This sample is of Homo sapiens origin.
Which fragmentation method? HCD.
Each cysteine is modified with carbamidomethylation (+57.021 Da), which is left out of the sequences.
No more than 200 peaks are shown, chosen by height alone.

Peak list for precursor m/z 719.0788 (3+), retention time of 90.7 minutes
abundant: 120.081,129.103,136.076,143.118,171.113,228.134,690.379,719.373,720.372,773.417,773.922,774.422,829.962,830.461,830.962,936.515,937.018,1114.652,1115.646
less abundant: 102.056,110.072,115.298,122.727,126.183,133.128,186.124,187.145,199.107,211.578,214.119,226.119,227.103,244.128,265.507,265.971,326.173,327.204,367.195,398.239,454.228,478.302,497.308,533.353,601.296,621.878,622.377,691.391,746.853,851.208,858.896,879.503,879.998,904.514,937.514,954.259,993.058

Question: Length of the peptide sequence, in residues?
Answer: 20 residues long.

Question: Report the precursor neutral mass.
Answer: M = (m/z − 1.00728) × 3 = 2154.215 Da.

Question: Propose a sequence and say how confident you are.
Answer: GLLNVIGMDKPLTLPDFLAK
Certainty: 99%

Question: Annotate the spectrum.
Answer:
830.461,b16-H2O++
1114.652,y10
829.962,y15++
143.118,a2
1115.646,y10 isotope
773.417,y14++
773.922,y14++ isotope
129.103,y1-H2O
830.962,b16-H2O++ isotope
690.379,y6
937.018,y17++ isotope
171.113,b2
228.134,LN internal
120.081,immonium F
936.515,y17++
774.422,y14++ 2nd isotope
937.514,y17++ 2nd isotope
904.514,y8
327.204,LNV internal
214.119,NV internal
244.128,DK internal
993.058,y18++
621.878,y11++
326.173,LPD internal
478.302,y4
879.503,y16++
497.308,b5
879.998,y16++ isotope
622.377,y11++ isotope
398.239,b4
186.124,NV-CO internal

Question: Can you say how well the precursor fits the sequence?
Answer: Theoretical m/z = 719.0780, thus error = +1.1 ppm.